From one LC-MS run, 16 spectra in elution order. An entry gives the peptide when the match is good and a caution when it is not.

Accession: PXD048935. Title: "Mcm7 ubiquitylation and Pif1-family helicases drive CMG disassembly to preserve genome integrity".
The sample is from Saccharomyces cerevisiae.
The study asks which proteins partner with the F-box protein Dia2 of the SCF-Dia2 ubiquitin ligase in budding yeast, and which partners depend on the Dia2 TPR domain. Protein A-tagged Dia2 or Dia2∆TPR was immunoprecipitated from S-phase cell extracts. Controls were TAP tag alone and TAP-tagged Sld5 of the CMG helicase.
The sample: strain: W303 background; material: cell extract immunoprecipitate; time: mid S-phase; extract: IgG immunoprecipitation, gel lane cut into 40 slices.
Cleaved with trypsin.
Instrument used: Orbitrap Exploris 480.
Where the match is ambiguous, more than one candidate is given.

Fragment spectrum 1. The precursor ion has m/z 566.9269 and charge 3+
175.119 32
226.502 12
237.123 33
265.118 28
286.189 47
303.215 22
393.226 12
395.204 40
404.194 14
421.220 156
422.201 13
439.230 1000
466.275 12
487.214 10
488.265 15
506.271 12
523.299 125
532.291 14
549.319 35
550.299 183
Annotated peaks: no assignments
Putative peptide: no confident match
Precursor neutral mass: 1697.759 Da

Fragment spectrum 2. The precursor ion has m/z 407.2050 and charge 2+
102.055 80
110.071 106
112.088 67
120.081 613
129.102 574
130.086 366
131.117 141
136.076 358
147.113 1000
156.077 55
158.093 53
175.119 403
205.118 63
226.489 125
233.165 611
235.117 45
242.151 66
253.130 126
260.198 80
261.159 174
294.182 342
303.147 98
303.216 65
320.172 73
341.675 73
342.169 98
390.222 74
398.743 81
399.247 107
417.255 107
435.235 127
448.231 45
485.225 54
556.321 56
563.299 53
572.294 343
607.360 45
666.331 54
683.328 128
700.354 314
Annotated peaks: no assignments
Putative peptide: none found
Precursor neutral mass: 812.395 Da

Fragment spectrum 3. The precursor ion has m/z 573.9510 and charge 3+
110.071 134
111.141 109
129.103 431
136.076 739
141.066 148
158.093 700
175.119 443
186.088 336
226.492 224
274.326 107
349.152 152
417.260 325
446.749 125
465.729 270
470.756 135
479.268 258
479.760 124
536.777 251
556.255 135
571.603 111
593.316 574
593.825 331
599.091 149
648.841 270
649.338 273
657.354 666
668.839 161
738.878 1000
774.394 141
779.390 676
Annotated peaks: no assignments
Putative peptide: unidentified
Precursor neutral mass: 1718.831 Da

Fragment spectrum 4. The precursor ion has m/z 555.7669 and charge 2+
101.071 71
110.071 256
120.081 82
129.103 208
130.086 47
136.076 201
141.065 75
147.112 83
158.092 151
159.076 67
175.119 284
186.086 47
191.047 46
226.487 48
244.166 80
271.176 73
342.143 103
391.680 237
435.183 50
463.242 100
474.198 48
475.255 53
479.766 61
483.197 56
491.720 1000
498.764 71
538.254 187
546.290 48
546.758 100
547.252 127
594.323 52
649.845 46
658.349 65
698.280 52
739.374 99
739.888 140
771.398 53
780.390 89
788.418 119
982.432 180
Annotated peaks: no assignments
Putative peptide: not identified
Precursor neutral mass: 1109.519 Da

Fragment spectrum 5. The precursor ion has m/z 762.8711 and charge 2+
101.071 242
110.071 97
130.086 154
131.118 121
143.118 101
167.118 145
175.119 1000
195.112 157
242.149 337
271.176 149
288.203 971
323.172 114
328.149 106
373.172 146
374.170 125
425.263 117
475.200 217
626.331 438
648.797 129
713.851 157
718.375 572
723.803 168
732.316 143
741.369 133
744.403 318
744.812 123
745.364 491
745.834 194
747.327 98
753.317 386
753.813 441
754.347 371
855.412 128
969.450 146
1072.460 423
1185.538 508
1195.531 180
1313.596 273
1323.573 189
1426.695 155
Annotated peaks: no assignments
Putative peptide: not identified
Precursor neutral mass: 1523.728 Da

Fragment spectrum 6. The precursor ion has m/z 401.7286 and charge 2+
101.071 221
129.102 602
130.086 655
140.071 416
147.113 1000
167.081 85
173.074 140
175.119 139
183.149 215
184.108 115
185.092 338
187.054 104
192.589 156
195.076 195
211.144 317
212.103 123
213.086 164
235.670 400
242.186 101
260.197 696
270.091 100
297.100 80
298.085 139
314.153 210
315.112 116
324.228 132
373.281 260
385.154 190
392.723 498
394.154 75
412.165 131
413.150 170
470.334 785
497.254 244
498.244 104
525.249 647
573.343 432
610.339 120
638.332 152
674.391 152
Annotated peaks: no assignments
Putative peptide: no confident match
Precursor neutral mass: 801.443 Da

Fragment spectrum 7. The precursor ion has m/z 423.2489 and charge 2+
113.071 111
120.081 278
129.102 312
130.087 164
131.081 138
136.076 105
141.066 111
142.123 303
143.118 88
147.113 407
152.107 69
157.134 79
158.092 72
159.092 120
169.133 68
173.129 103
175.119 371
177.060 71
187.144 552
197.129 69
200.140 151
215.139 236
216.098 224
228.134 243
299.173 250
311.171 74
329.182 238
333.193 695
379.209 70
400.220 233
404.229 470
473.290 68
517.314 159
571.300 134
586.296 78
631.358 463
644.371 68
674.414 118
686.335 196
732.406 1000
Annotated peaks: {"y1 +K": 147.113, "y2 +W": 333.193, "y3 +A": 404.229, "y4 +I": 517.314, "y5 +N": 631.358, "y6 +T": 732.406, "b2 +IT": 215.139, "b3 +N": 329.182, "y1-H2O": 129.102, "y1-NH3": 130.087, "b2-H2O": 197.129, "b3-H2O": 311.171, "a2": 187.144, "int. NI-CO": 200.140, "int. TN": 216.098, "int. NI": 228.134, "int. NIA": 299.173, "int. TNIA": 400.220, "imm W": 159.092}
Putative peptide: ITNIAWK (prob. 98%)
Matched intensity: 69%
Protein's organism: Saccharomyces cerevisiae
Precursor neutral mass: 844.483 Da
Order not fixed by the main ion series: none

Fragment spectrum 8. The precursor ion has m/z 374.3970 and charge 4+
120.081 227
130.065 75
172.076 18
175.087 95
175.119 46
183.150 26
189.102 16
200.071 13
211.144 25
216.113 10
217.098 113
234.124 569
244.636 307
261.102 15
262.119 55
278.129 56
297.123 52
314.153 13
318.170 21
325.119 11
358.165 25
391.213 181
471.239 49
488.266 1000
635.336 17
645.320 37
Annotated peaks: no assignments
Putative peptide: unassigned
Precursor neutral mass: 1493.559 Da

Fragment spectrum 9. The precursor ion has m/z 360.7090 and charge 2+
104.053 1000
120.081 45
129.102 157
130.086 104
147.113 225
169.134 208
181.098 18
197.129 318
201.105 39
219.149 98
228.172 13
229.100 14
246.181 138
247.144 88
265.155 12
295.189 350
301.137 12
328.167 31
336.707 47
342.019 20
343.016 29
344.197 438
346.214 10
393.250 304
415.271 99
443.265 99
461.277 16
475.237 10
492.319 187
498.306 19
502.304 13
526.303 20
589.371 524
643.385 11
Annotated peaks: no assignments
Putative peptide: not identified
Precursor neutral mass: 719.403 Da

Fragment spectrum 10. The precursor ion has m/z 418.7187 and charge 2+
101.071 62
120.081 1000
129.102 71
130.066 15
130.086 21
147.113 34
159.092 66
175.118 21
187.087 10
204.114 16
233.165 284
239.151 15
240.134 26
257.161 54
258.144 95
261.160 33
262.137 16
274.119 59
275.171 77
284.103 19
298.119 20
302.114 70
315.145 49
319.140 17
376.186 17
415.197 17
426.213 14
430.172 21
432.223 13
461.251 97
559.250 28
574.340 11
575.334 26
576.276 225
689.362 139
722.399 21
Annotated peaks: {"y1 +K": 147.113, "y2 +D": 262.137, "y3 +N": 376.186, "y6 +GQK": 689.362, "b4": 461.251, "y1-H2O": 129.102, "y1-NH3": 130.086, "b2-H2O": 187.087, "b3-H2O": 315.145, "int. QK": 257.161, "imm Q": 101.071, "imm F": 120.081}
Putative peptide: FGQKNDK (prob. 45%) / anything else (prob. 55%)
Precursor neutral mass: 835.423 Da

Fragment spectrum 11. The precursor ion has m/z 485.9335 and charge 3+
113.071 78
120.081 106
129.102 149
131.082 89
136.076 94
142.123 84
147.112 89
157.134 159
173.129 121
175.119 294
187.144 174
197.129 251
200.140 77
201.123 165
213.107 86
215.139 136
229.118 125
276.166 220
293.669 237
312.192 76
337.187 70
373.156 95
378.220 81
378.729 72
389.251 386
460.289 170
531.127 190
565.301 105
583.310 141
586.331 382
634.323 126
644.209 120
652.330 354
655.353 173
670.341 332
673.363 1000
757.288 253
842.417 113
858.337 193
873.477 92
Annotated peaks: {"y1 +R": 175.119, "y6": 586.331, "y6++": 293.669, "y7 +S": 673.363, "y7++": 337.187, "y11++": 565.301, "y7-H2O": 655.353, "a2": 200.140}
Putative peptide: LNVLSQQSGPVSAR (prob. 45%) / anything else (prob. 55%)
Precursor neutral mass: 1454.779 Da

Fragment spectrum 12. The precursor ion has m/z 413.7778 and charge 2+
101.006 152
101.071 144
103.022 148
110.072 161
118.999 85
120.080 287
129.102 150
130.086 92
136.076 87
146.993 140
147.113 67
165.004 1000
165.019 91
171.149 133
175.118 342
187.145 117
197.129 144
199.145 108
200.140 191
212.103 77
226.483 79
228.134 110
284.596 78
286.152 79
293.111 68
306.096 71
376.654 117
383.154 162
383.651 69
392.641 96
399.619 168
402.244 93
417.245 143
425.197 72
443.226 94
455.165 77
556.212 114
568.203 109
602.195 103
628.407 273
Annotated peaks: {"y1 +R": 175.118, "y4 +GGL": 402.244, "y6 +LI": 628.407, "b2 +VV": 199.145, "a2": 171.149}
Putative peptide: VVLIGGLR (prob. 40%) / anything else (prob. 60%)
Precursor neutral mass: 825.541 Da

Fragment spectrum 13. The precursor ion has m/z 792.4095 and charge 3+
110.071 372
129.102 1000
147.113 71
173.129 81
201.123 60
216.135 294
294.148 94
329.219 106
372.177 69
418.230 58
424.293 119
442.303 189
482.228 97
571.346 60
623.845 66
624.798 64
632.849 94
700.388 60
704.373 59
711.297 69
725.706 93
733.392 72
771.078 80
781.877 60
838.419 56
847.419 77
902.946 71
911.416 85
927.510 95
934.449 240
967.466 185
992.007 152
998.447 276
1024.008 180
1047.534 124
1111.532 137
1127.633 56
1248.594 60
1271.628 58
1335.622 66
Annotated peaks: {"y1 +K": 147.113, "y2 +M[+15.9949]": 294.148, "y4 +ST": 482.228, "y6 +ND": 711.297, "y8 +SL": 911.416, "y9 +S": 998.447, "y10 +L": 1111.532, "y11 +H": 1248.594, "y11++": 624.798, "y12 +S": 1335.622, "y14++ +NL": 781.877, "y15++ +I": 838.419, "y16++ +E": 902.946, "y17++ +E": 967.466, "y18++ +L": 1024.008, "y19+++ +K": 725.706, "b2 +LS": 201.123, "b3 +K": 329.219, "b4 +L": 442.303, "b5 +E": 571.346, "b6 +E": 700.388, "b8 +IN": 927.510, "b10 +LS": 1127.633, "b11++ +H": 632.849, "y1-H2O": 129.102, "y4-CH4SO": 418.230, "y8-CH4SO": 847.419, "y9-CH4SO": 934.449, "y10-CH4SO": 1047.534, "y12-CH4SO": 1271.628, "y18-CH4SO++": 992.007, "b4-H2O": 424.293, "b11-H2O++": 623.845, "a2": 173.129, "prec-CH4SO+++": 771.078, "int. SK": 216.135, "int. LEE": 372.177, "imm H": 110.071}
Putative peptide: LSKLEEINLSHLSSLNDSTM[+15.9949]K (prob. 99%)
Matched intensity: 98%
Protein's organism: Saccharomyces cerevisiae
Precursor neutral mass: 2374.207 Da
Order not fixed by the main ion series: L1-S2, S14-L15, N16-D17, S18-T19

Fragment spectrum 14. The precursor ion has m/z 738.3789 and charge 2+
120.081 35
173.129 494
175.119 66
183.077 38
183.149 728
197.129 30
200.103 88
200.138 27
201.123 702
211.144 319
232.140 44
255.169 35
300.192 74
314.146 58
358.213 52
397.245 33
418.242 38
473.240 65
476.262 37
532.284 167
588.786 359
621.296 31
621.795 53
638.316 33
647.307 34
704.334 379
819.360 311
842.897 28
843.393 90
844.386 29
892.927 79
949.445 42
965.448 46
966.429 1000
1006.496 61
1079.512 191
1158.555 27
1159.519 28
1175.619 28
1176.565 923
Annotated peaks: no assignments
Putative peptide: none found
Precursor neutral mass: 1474.743 Da

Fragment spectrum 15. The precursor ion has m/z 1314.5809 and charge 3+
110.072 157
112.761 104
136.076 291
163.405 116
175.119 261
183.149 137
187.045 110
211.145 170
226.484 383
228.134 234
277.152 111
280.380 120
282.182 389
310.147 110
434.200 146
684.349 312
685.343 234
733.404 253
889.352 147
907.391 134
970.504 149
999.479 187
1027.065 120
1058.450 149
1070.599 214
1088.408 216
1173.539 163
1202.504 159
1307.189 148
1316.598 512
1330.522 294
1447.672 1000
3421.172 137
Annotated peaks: no assignments
Putative peptide: no peptide assigned
Precursor neutral mass: 3940.721 Da

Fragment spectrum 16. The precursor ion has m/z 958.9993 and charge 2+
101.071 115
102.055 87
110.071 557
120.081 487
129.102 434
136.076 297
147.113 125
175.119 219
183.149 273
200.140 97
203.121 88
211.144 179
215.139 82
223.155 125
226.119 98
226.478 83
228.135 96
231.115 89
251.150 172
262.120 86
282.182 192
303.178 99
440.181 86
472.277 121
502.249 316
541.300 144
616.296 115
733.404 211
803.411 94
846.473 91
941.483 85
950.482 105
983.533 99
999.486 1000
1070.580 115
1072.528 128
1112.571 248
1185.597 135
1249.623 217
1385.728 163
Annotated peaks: {"y1 +K": 147.113, "y4 +PEE": 502.249, "y5 +N": 616.296, "y9": 1072.528, "y10 +L": 1185.597, "y12 +SI": 1385.728, "b2 +VM": 231.115, "y1-H2O": 129.102, "a2": 203.121, "prec-NH3++": 950.482, "imm E": 102.055}
Putative peptide: VMTSISILLDEVNPEEK (prob. 90%)
Matched intensity: 24%
Protein's organism: Saccharomyces cerevisiae
Precursor neutral mass: 1915.984 Da
Order not fixed by the main ion series: V1-M2, T3-I5, S6-I7, L9-V12, P14-E16